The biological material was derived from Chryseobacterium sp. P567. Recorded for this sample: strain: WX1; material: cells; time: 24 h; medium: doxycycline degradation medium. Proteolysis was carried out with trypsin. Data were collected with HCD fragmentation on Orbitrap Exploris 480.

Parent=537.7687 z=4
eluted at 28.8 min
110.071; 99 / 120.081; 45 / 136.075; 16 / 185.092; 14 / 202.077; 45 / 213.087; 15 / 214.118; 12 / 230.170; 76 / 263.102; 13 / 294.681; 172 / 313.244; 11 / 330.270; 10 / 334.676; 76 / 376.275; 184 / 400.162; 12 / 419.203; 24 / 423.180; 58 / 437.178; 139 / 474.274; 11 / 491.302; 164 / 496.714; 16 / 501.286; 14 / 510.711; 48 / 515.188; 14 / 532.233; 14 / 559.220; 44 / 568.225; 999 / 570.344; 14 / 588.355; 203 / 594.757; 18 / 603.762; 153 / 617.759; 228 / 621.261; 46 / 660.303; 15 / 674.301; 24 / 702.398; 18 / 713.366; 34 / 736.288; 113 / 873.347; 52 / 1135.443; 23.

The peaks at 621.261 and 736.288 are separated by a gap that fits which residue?
Observed difference: 115.027. Matching residue: aspartate (D). Residue mass: 115.027.

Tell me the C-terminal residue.
K (lysine).

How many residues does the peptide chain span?
16 residues long.

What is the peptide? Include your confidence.
RFDSDDHFDVIVNPDK[TMT6plex] [99%]

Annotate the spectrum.
imm H	110.071
imm F	120.081
int PD-CO	185.092
int PD	213.087
int VN	214.118
whole tag	230.170
int FD	263.102
y3(2+)	294.681
y1	376.275
int DHF	400.162
b3	419.203
b7(2+)	437.178
y2-NH3	474.274
y2	491.302
b8(2+)	510.711
int DDHF	515.188
b9-H2O(2+)	559.220
b9(2+)	568.225
y3-H2O	570.344
y3	588.355
b10(2+)	617.759
b5	621.261
b11(2+)	674.301
y4	702.398
b6	736.288
b7	873.347
b9	1135.443

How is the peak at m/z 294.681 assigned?
The ion y3(2+) accounts for m/z 294.681: the last 3 residues (PDK), charge 2+.

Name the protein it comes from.
Transcription termination/antitermination protein NusA (nusA, A0A1Z3W725, Chryseobacterium indologenes), residues 39 to 54.